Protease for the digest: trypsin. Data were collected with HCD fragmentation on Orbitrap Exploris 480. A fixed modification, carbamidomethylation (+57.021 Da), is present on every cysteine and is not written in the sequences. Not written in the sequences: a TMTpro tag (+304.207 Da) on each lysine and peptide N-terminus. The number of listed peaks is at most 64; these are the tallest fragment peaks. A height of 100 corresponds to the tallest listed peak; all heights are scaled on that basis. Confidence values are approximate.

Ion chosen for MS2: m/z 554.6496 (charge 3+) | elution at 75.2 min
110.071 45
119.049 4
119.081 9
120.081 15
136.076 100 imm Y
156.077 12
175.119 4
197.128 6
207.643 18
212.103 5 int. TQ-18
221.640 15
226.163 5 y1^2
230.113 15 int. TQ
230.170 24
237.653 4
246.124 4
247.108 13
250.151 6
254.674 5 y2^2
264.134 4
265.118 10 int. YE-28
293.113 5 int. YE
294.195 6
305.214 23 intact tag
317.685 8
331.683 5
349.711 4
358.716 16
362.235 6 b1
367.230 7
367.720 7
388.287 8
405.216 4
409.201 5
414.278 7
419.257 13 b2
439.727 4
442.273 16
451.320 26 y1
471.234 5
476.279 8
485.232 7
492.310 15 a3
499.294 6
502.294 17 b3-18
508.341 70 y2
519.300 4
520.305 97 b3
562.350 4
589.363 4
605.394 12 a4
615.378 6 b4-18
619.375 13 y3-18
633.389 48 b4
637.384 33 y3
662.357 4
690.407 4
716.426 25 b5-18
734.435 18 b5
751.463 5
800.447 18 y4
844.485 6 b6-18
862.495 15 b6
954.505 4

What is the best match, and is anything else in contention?
GGTLTQYEGK [0.99]